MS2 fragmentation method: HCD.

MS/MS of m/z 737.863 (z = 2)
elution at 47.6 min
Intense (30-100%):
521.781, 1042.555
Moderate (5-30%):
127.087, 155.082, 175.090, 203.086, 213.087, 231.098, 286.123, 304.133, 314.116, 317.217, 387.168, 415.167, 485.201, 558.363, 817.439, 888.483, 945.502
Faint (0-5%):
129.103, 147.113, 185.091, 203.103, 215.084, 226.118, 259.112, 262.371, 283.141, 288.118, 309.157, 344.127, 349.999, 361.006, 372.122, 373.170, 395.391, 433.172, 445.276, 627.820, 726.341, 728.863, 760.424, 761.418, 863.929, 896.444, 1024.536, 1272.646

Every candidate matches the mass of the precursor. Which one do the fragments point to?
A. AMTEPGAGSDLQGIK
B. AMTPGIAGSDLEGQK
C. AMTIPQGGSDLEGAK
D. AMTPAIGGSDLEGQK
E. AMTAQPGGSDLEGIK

A = AMTEPGAGSDLQGIK. Matches (b and y ions) = 14 for A, 4 for B, 4 for C, 4 for D and 6 for E.

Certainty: near certain, 99%
What each peak is: 127.09 int PG-CO, 129.10 y1-H2O, 147.11 y1, 155.08 int PG, 175.09 a2, 203.09 b2, 203.10 int TE-CO, 213.09 int TE-H2O, 226.12 int PGA, 231.10 int TE, 283.14 int PGAG, 286.12 b3-H2O, 304.13 b3, 317.22 y3, 373.17 int GSDL, 415.17 b4-H2O, 433.17 b4, 445.28 y4, 485.20 int PGAGSD, 521.78 y11²⁺, 558.36 y5, 627.82 y13-H2O²⁺, 728.86 p-H2O²⁺, 760.42 y7, 817.44 y8, 888.48 y9, 945.50 y10, 1024.54 y11-H2O, 1042.56 y11, 1272.65 y13